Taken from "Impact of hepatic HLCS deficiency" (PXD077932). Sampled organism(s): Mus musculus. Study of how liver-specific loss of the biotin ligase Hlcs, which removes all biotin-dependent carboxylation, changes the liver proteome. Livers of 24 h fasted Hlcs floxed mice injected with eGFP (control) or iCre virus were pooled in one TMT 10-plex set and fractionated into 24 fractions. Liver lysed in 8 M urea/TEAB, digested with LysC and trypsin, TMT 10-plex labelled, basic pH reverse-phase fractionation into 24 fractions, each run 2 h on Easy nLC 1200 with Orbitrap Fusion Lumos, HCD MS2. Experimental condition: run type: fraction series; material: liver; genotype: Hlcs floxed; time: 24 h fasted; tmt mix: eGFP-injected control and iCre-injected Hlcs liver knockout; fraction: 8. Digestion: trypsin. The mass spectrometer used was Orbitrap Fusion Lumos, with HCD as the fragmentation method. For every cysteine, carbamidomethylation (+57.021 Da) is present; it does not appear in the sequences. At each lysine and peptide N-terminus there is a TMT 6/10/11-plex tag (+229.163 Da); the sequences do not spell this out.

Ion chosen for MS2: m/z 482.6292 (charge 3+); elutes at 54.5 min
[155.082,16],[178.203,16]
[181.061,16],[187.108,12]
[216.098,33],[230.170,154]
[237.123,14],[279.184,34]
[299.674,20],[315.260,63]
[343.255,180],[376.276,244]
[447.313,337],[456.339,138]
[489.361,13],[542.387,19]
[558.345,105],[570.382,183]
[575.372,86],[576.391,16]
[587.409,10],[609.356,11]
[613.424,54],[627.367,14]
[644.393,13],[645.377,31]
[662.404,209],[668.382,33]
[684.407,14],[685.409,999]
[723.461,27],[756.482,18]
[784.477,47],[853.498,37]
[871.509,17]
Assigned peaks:
- internal-VS, 187.108
- internal-SQ, 216.098
- whole tag, 230.170
- a1, 315.260
- b1, 343.255
- y1, 376.276
- y2, 447.313
- b2, 456.339
- a3, 542.387
- y3-17, 558.345
- b3, 570.382
- y3, 575.372
- y4-18, 644.393
- y4-17, 645.377
- y4, 662.404
- b4-17, 668.382
- b4, 685.409
- a5, 756.482
- b5, 784.477
- b6-18, 853.498
- b6, 871.509
Putative IDs:
#1 ILNDVSQAK: very strong
Modifications: only the fixed ones
Molecular formula: C58[13C]8H114N14[15N]2O19
Precursor neutral mass: 1444.866 Da
Order not shown by the fragments: none